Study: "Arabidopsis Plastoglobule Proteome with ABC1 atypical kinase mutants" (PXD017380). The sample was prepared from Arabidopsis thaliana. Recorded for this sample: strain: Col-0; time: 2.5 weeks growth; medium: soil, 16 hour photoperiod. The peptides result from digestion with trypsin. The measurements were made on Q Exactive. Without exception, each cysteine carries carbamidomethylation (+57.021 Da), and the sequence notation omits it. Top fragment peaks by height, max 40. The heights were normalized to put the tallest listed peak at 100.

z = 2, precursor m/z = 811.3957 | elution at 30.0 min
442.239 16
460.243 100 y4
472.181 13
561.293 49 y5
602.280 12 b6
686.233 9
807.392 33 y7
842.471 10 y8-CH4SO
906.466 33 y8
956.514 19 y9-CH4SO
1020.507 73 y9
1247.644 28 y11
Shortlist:
1. DATSNLNVM[Oxidation]VTPTDK, 90%
Calculated mass: 1620.7665 Da
Precursor error: +6.4 ppm
Bond coverage: 6 of 14
From protein: Oxygen-evolving enhancer protein 2-1, chloroplastic (PSBP1, Q42029)
Protein positions: 131-145
Measured neutral mass: 1620.777 Da
Peptide ends: one end was not made by the enzyme
Order not fixed by the main ion series: D1-S4, N5-L6, M9-V10, P12-K15